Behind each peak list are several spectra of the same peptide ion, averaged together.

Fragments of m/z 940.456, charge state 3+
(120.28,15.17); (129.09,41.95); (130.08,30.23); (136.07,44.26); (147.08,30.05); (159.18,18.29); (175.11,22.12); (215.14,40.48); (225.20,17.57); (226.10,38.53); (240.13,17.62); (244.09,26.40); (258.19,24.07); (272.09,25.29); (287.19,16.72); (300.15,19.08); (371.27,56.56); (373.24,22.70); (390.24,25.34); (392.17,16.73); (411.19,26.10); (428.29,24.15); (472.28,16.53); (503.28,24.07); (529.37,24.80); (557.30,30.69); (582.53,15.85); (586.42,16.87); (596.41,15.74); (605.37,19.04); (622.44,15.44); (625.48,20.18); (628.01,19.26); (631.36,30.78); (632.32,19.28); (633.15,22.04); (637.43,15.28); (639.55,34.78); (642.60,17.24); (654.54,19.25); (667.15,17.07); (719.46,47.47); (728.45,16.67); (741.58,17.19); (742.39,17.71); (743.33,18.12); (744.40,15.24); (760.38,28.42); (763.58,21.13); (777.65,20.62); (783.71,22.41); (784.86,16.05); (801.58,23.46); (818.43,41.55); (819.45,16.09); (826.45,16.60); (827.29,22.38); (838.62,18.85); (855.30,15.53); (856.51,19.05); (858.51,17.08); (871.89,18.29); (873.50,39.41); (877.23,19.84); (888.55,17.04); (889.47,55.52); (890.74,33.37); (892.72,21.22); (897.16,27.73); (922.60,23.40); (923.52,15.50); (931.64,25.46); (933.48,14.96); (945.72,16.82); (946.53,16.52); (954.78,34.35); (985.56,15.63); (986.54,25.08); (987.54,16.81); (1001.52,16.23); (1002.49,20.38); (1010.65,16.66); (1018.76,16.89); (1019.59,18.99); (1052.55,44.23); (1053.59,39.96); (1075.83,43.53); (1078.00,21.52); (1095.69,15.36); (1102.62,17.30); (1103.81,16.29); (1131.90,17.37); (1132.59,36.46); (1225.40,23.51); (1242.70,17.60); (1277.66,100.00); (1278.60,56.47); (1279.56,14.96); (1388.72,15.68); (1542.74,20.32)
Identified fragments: 147.08 (y1+ +K); 390.24 (y3+ +NE); 503.28 (y4+ +L); 632.32 (y5+ +E); 719.46 (y6+ +S); 818.43 (y7+ +V); 889.47 (y8+ +A); 1052.55 (y9+ +Y); 1277.66 (y11+ +PQ); 639.55 (y11++); 897.16 (y15++); 954.78 (y16++ +N(deam)); 1075.83 (y18++ +IE); 1225.40 (y20++ +WL); 371.27 (b3+ +LEQ); 557.30 (b4+ +W); 1542.74 (b12+); 1001.52 (b16++); 129.09 (y1-H2O+); 258.19 (y2-H2O+); 373.24 (y3-NH3+); 1388.72 (y12-NH3+); 215.14 (a2+); 136.07 (Y immonium); 159.18 (W immonium); 819.45 (y7+ M+1); 1278.60 (y11+ M+1)
First choice: LEQWLIEN(deam)HSYQPQYAVSELNEK
Confidence in the match: 60%
Alternative assignments: LEQWLIENHSYQ(deam)PQYAVSELNEK (confidence 25%); LEQWLIENHSYQPQ(deam)YAVSELNEK (confidence 10%)
Positional isomers that this scan does not fully resolve.

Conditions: Origin (species): Zea mays. Precursor fragmentation: HCD. Low-resolution MS/MS; allow 0.5 m/z on fragment masses.